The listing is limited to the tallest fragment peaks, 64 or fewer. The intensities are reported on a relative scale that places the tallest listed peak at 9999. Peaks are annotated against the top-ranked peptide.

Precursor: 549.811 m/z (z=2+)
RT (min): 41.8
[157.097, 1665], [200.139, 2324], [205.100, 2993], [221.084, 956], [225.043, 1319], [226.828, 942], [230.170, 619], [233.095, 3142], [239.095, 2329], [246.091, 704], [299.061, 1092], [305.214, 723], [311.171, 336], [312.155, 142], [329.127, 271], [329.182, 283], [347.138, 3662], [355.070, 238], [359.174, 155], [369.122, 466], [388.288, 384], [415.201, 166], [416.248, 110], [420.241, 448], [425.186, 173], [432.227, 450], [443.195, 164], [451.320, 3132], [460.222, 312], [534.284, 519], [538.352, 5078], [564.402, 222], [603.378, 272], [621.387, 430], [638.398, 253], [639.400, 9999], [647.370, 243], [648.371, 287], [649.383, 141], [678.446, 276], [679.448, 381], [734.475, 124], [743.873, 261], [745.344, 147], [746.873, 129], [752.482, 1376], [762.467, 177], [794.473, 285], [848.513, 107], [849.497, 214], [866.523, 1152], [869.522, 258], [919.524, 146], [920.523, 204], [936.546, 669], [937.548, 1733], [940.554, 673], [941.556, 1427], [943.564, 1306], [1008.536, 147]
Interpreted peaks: y1+ +K[TMTpro] at 451.320 | y2+ +S at 538.352 | y3+ +T at 639.400 | y4+ +I at 752.482 | y5+ +N at 866.523 | b2+ +TM at 233.095 | b3+ +N at 347.138 | b4+ +I at 460.222 | y3-H2O+ at 621.387 | y4-H2O+ at 734.475 | y5-H2O+ at 848.513 | y5-NH3+ at 849.497 | b3-H2O+ at 329.127 | b4-NH3+ at 443.195 | a2+ at 205.100 | a4+ at 432.227 | int. MN at 246.091 | int. NIT-H2O at 311.171 | int. NIT at 329.182 | int. MNI at 359.174 | intact tag at 305.214
Top candidate: TMNITSK[TMTpro]
Confidence: 99%
Could also be: none in contention
Chemical formula: C40[13C]7H84N10[15N]2O15S | Monoisotopic mass: 1097.6075 Da | Matched intensity: 60% | Precursor neutral mass: 1097.607 Da

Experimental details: Proteins were proteolysed with trypsin. The measurements were made on Orbitrap Fusion Lumos.